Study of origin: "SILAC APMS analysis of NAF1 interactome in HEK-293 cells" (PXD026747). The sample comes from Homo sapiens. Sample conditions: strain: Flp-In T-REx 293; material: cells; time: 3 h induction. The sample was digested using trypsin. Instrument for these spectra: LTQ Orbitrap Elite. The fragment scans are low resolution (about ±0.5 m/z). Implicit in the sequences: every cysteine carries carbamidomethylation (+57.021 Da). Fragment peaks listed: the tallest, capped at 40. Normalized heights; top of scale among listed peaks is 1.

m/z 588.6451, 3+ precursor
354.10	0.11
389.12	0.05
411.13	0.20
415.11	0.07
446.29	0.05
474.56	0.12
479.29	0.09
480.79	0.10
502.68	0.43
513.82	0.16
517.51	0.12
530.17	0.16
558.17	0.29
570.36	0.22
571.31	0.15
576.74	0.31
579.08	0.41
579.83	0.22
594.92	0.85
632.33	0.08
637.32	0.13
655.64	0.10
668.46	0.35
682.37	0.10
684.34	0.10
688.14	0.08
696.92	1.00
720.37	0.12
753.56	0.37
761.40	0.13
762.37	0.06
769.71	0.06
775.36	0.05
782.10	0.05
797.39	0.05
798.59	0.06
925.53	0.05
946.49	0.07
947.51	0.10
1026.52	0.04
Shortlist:
1. EELGFR(+6)PEYSASQLK(+4) (near certain)
PTMs: a heavy SILAC label on R6 and a SILAC label on K15
Calculated monoisotopic mass: 1762.9135 Da
Explained intensity: 59%
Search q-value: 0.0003
Protein match: Poly [ADP-ribose] polymerase 1 (PARP1, P09874)
Location: 168-182
Marked peaks:
  479.29 y4
  637.32 y6
  1026.52 y9
  513.82 y9(2+)
  594.92 y10(2+)
  668.46 y11(2+)
  696.92 y12(2+)
  753.56 y13(2+)
  502.68 y13(3+)
  354.10 b3-18
  411.13 b4-18
  558.17 b5-18
  720.37 b6-18
  946.49 b8-18
  798.59 b14-18(2+)